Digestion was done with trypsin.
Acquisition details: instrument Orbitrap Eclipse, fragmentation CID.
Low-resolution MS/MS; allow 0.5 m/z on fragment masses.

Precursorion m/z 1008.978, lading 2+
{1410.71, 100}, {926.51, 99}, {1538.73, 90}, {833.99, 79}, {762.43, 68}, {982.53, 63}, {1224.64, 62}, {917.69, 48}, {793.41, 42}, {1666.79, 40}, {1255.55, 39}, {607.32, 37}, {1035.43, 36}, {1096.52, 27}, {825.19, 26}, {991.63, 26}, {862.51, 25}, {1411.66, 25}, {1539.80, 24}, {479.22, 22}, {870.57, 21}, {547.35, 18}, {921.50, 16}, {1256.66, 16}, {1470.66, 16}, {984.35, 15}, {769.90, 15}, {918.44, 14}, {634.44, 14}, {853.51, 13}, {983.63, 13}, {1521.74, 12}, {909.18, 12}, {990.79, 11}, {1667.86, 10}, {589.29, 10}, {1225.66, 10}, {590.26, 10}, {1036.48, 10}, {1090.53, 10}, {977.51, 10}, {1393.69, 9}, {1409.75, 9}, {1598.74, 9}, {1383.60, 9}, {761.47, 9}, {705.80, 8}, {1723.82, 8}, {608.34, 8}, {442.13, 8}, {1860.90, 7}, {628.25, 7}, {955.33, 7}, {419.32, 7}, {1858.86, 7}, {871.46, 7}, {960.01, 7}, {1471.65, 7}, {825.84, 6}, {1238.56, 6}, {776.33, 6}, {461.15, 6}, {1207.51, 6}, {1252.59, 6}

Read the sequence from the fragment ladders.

The precursor sits at m/z 1008.978 with charge 2+, so the neutral mass is 2015.941 Da.

y ions: C-terminus first, starting mass water plus a proton (19.018):
y? 479.22: +460.20 = a gap (residues unknown)
y? 607.32: +128.10 = Q
y? 793.41: +186.09 = W
y? 921.50: +128.09 = Q
y? 1035.43: +113.93 = N
y? 1255.55: +220.12 = a gap consistent with G + Y
y? 1383.60: +128.05 = Q
y? 1470.66: +87.06 = S
y? 1598.74: +128.08 = Q
From the last y ion to the intact peptide (MH+): 418.21 = N with the terminal +304.21

b series, read from the N-terminus, starting from a proton (1.007):
b1 419.32: +418.31 = N with the terminal +304.21
b2 547.35: +128.03 = Q
b3 634.44: +87.09 = S
b4 762.43: +127.99 = Q
b6 982.53: +220.10 = a gap consistent with G + Y
b7 1096.52: +113.99 = N
b8 1224.64: +128.12 = Q
b9 1410.71: +186.07 = W
b10 1538.73: +128.02 = Q
b11 1666.79: +128.06 = Q
b12 1723.82: +57.03 = G
Taking water and the last b ion from MH+ leaves 275.12 = a gap consistent with C(+57.02) + D, or F + Q, or M(+15.99) + Q

Partial sequence: [TMTpro]-NQSQ<220.10>NQWQQG<275.12>.

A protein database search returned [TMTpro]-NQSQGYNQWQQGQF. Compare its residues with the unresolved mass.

GY accounts for the 220.10 gap (calc. 220.085).
QF accounts for the 275.12 gap (calc. 275.127).
The peptide's calculated mass is 2015.941 Da.

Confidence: 99%
Fragment annotation:
419.32  b1
461.15  y4-H2O
479.22  y4
547.35  b2
589.29  y5-H2O
607.32  y5
608.34  y5 isotope
634.44  b3
762.43  b4
776.33  y6-NH3
793.41  y6
921.50  y7
982.53  b6
983.63  b6 isotope
1035.43  y8
1036.48  y8 isotope
1096.52  b7
1207.51  b8-NH3
1224.64  b8
1225.66  b8 isotope
1238.56  y10-NH3
1255.55  y10
1256.66  y10 isotope
1383.60  y11
1393.69  b9-NH3
1410.71  b9
1411.66  b9 isotope
1470.66  y12
1471.65  y12 isotope
1521.74  b10-NH3
1538.73  b10
1539.80  b10 isotope
1598.74  y13
1666.79  b11
1667.86  b11 isotope
1723.82  b12